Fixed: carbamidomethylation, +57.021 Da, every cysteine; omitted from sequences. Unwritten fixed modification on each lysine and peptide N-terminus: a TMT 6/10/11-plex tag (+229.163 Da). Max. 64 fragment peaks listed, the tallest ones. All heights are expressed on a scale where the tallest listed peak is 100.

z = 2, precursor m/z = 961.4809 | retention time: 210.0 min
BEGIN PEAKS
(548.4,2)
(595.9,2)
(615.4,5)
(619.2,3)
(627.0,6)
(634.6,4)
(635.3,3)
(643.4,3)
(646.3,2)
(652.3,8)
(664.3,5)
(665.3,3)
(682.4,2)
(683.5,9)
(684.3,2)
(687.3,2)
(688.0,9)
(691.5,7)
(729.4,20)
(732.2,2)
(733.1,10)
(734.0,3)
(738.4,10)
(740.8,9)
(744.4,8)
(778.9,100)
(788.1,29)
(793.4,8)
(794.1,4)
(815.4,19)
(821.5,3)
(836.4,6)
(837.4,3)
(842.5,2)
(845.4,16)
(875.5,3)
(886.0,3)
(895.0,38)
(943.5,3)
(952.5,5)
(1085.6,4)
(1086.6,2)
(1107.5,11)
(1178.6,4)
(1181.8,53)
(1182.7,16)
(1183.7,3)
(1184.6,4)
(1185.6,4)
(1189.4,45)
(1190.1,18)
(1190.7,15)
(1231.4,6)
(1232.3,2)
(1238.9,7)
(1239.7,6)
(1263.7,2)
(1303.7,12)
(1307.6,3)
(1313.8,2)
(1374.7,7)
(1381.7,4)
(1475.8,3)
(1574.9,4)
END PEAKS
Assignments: 548.4 y5, 615.4 b4, 619.2 y6, 744.4 b5, 815.4 b6, 952.5 p-H2O++, 1107.5 y10, 1178.6 y11, 1190.7 b9, 1303.7 b10, 1307.6 y12, 1374.7 b11, 1475.8 b12, 1574.9 b13
Best candidate: NTGIEAPDYLATVDVD [almost certain, 99%]
PTMs: only the fixed ones
Formula: C81[13C]4H133N18[15N]O31
Calculated mass: 1920.9519 Da
Neutral mass: 1920.947 Da
Termini: one end was not made by the enzyme
Stretches of unproven order: N1-I4, P7-Y9, D14-D16

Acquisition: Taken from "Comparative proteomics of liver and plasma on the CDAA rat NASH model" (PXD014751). The sample originates from Rattus norvegicus. Experimental condition: strain: Han Wistar (RjHan:WI); time: 12 weeks on diet; diet: CDAA and CSAA animals mixed in one TMT plex. Digestion was done with trypsin. Fragmentation: CID; instrument: Orbitrap Fusion Lumos. Fragment tolerance: 0.5 m/z.